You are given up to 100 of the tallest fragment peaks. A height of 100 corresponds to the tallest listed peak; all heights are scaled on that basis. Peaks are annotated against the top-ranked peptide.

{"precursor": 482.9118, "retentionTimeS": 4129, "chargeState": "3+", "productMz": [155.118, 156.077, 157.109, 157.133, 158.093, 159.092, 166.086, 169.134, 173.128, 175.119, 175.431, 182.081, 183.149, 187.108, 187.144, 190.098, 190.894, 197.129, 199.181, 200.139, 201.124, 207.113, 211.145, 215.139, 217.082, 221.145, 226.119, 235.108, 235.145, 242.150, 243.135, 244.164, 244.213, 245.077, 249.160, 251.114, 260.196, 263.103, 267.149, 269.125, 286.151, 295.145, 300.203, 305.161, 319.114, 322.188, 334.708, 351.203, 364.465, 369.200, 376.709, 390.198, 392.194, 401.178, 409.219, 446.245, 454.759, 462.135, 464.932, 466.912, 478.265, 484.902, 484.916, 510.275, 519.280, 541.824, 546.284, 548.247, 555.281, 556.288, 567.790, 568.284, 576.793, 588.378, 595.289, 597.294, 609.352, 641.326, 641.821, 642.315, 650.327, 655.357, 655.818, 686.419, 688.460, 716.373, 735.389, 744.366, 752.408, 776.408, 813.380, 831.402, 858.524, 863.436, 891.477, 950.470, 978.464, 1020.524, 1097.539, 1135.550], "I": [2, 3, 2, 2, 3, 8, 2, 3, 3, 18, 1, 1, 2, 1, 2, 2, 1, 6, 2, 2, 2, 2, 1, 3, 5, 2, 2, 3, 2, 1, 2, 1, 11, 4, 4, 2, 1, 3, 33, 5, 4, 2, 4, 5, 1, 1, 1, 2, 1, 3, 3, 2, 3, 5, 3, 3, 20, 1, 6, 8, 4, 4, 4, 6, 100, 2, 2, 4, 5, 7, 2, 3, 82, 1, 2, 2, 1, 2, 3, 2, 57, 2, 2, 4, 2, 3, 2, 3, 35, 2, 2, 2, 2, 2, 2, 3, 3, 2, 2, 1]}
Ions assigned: 519.280: y8 2+ | 576.793: y9 2+ | 650.327: y10 2+ | 752.408: y6 | 267.149: a2 | 454.759: y7 2+ | 175.119: y1 | 556.288: y4 | 510.275: y8-H2O 2+ | 197.129: int(PV) | 217.082: int(DE-CO) | 401.178: int(DER) | 305.161: y2-NH3 | 286.151: int(ER) | 548.247: int(FDER) | 245.077: int(DE) | 158.093: y1-NH3 | 392.194: y3-NH3 | 409.219: y3 | 169.134: int(PV-CO) | 263.103: int(FD) | 446.245: y7-NH3 2+ | 235.108: int(FS) | 376.709: y6 2+ | 568.284: y9-NH3 2+ | 641.326: y10-H2O 2+ | 891.477: y7-NH3 | 295.145: b2 | 207.113: int(FS-CO) | 567.790: y9-H2O 2+ | 157.109: y1-H2O | 655.357: y5 | 1020.524: y8-NH3 | 735.389: y6-NH3 | 1135.550: y9-NH3 | 322.188: y2
Sequence: FFDERPVFSFR (almost certain)
Mods: none | Chemical formula: C70H95N17O17 | Calculated monoisotopic mass: 1445.7092 Da | Intensity explained: 73% | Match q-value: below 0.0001 | Species: Entamoeba histolytica | Residues the ladder does not order: none

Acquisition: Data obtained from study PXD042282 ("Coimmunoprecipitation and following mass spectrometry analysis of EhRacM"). This one is from Entamoeba histolytica HM-1:IMSS. Sample conditions: strain: HM-1:IMSS; material: trophozoites; genotype: HA-EhRacM overexpression; treatment: DSP crosslinking; medium: BIS medium; extract: anti-HA co-immunoprecipitation eluate. The proteins were cleaved with trypsin. Spectrometer: Orbitrap Fusion Lumos.